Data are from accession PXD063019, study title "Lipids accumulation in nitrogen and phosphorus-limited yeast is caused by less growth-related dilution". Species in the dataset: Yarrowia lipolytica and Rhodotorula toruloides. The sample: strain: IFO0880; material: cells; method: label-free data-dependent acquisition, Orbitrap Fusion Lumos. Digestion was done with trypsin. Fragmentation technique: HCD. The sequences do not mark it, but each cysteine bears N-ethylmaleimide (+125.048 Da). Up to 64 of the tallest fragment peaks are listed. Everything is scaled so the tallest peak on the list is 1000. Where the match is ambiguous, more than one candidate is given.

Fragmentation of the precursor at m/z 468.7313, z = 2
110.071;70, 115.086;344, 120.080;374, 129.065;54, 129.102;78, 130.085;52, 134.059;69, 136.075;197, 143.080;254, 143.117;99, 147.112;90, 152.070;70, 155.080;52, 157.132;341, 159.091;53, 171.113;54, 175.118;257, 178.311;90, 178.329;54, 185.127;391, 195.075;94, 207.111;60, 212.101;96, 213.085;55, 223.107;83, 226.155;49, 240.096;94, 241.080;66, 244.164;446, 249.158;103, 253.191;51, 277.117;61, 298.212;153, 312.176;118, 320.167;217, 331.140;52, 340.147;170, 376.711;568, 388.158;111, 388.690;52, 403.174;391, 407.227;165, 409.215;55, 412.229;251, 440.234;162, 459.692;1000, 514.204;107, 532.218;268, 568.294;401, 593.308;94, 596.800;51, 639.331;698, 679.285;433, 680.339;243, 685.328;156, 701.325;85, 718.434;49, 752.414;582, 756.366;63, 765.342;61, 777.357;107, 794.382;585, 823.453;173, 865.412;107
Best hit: AANSWYPK (high)
Formula: C44H61N11O12; Error: -2.2 ppm; Explained intensity: 26%; Cleavages seen: 7 of 7; Measured neutral mass: 935.448 Da
Marked peaks:
y1: 147.112
y2: 244.164
y3: 407.227
y4: 593.308
y5: 680.339
y6: 794.382
y7: 865.412
b2: 143.080
y1-H2O: 129.102
y1-NH3: 130.085
y2-H2O: 226.155
y6-NH3: 777.357
y6-H2O++: 388.690
b3-NH3: 240.096
a2: 115.086
internal NSW: 388.158
imm(Y): 136.075
imm(W): 159.091